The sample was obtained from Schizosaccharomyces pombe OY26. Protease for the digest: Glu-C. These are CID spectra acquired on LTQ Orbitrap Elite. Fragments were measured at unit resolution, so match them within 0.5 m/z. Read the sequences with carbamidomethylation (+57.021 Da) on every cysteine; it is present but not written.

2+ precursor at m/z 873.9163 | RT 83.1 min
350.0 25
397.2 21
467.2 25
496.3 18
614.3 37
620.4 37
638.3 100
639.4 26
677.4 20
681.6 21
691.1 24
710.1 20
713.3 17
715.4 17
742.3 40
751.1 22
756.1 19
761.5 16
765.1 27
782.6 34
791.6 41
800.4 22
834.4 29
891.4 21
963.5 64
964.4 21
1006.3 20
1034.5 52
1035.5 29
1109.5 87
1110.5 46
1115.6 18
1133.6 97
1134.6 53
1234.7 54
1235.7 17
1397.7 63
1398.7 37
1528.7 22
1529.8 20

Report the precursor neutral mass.
Subtract 1.00728 from the m/z and multiply the result by 2: 1745.818 Da.

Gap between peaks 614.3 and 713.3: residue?
The difference is 99.0, which corresponds to valine (V), residue mass 99.1.

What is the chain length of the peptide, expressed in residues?
Its length is 16 residues.

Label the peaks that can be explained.
  350.0 y3+
  614.3 y5+
  713.3 y6+
  1109.5 y10+
  638.3 b6+
  834.4 b8+
  963.5 b9+
  1034.5 b10+
  1133.6 b11+
  1234.7 b12+
  1397.7 b13+
  1528.7 b14+
  765.1 b14++
  800.4 b15++
  620.4 b6-H2O+
  1115.6 b11-H2O+
  639.4 b6+ isotope
  964.4 b9+ isotope
  1035.5 b10+ isotope
  1110.5 y10+ isotope
  1134.6 b11+ isotope
  1235.7 b12+ isotope
  1398.7 b13+ isotope
  1529.8 b14+ isotope

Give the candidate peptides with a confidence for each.
1. TTKGSYPVEAVTYMAE	very strong